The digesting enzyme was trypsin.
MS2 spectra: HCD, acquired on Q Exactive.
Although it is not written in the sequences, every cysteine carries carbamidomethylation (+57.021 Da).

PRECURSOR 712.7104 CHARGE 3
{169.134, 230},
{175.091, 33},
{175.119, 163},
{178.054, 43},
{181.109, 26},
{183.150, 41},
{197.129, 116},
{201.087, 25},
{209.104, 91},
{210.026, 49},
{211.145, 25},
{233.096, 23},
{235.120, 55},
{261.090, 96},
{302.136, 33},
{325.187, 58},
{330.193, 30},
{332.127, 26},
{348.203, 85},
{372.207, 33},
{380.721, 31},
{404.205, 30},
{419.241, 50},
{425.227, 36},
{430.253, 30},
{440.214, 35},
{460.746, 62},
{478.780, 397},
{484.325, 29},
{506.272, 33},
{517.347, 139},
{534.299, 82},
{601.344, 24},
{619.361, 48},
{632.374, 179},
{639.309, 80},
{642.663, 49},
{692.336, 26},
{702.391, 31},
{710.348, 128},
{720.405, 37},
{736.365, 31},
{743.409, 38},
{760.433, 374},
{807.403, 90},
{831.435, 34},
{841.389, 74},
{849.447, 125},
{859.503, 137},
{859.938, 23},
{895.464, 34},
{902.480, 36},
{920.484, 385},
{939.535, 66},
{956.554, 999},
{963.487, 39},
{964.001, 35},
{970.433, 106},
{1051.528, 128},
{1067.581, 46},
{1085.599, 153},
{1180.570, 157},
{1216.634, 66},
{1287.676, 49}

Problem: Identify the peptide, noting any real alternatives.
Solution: LPHASLTEAMEPVQDTLKR
Conf.: confident

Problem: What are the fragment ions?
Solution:
169.134: PV-CO internal
175.119: y1
181.109: HA-CO internal
183.150: a2
197.129: PV internal
201.087: EA internal
209.104: HA internal
211.145: b2
233.096: ME-CO internal
235.120: PH internal
261.090: ME internal
302.136: TEA internal
325.187: PVQ internal
330.193: b3-H2O
332.127: EAM internal
348.203: b3
372.207: y6-NH3²⁺
380.721: y6²⁺
419.241: b4
425.227: b8²⁺
430.253: y7²⁺
440.214: PVQD internal
460.746: b9²⁺
478.780: y8²⁺
506.272: b5
517.347: y4
534.299: y9-H2O²⁺
601.344: b6-H2O
619.361: b6
632.374: y5
639.309: b12²⁺
642.663: y17³⁺
702.391: b7-H2O
720.405: b7
743.409: y6-NH3
760.433: y6
831.435: b8-H2O
849.447: b8
859.503: y7
902.480: b9-H2O
920.484: b9
939.535: y8-NH3
956.554: y8
963.487: y17²⁺
1051.528: b10
1067.581: y9-H2O
1085.599: y9
1180.570: b11
1216.634: y10
1287.676: y11